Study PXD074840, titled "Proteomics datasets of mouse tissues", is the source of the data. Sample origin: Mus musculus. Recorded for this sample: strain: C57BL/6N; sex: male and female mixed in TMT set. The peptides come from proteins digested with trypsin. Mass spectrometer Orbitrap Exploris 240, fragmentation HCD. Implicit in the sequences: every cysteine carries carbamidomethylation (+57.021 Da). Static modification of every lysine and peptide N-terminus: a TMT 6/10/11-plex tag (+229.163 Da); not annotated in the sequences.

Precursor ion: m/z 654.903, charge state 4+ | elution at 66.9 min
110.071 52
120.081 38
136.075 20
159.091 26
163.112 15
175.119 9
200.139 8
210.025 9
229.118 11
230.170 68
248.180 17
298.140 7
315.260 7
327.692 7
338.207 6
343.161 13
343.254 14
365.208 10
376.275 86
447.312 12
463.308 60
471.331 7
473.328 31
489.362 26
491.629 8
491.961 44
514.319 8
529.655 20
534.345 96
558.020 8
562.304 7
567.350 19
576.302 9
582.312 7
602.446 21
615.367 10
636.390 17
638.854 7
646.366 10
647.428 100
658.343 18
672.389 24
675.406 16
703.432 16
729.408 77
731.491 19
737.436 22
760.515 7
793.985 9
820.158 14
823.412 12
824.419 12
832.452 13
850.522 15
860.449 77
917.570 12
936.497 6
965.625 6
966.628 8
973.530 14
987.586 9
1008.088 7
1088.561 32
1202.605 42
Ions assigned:
y_1 376.275
y_2 489.362
y_3 602.446
y_4 731.491
y_5 917.570
b_7(2+) 737.436
b_7(3+) 491.961
b_8(2+) 793.985
b_8(3+) 529.655
b_9(2+) 850.522
b_9(3+) 567.350
b_11(2+) 1008.088
b_11(3+) 672.389
imm. W 159.091
cleaved tag 230.170
Leading candidate: KNNGKEDLIWEILK - 99%
Modified residues: only the fixed ones
Share of listed intensity explained: 29%
Bonds covered: 7 of 13
From protein: Serotransferrin (Tf, Q921I1)
Position in protein: 274-287
Taxon: Mus musculus
Observed mass: 2615.583 Da
Likely also present: IGNTGGMLDNILASK [z=3] - y_2 463.308, b_3 514.319, y_3 534.345, b_4 615.367, y_4 647.428, b_6 729.408, y_5 760.515, b_7 860.449, b_9 1088.561, b_10 1202.605